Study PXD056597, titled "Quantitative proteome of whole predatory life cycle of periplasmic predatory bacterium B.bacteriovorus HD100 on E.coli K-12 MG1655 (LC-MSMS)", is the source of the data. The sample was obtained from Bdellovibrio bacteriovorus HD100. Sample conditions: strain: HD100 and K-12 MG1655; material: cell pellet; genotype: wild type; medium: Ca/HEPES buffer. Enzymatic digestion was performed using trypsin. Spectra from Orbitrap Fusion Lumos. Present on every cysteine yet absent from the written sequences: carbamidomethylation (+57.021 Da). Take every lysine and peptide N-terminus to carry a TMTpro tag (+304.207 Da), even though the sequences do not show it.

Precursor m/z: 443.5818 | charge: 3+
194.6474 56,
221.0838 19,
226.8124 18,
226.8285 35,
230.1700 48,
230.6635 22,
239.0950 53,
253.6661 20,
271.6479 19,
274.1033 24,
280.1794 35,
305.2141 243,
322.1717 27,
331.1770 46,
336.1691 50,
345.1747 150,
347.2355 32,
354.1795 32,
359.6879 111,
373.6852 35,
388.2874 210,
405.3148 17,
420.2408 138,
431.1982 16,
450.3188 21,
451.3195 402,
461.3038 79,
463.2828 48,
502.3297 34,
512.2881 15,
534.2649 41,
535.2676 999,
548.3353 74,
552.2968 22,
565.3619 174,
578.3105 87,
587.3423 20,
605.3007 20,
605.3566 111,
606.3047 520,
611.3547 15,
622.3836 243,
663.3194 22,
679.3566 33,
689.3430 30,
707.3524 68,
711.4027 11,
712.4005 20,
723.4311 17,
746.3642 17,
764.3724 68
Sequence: DDATGNK - very high, 99%
PTMs: only the fixed ones | Elemental formula: C43[13C]14H95N11[15N]4O20 | Monoisotopic mass: 1327.7229 Da | Bond coverage: 6 of 6 | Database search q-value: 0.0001 | Source protein: Major outer membrane protein (Bd0427, Q6MQN4) | Protein's organism: Bdellovibrio bacteriovorus
Fragment ions:
intact tag	305.2141
b(1)	420.2408
y(1)	451.3195
b(2)	535.2676
y(2)-17	548.3353
y(2)	565.3619
a(3)	578.3105
y(3)-17	605.3566
b(3)	606.3047
y(3)	622.3836
a(4)	679.3566
b(4)-18	689.3430
b(4)	707.3524
y(4)	723.4311
b(5)-18	746.3642
b(5)	764.3724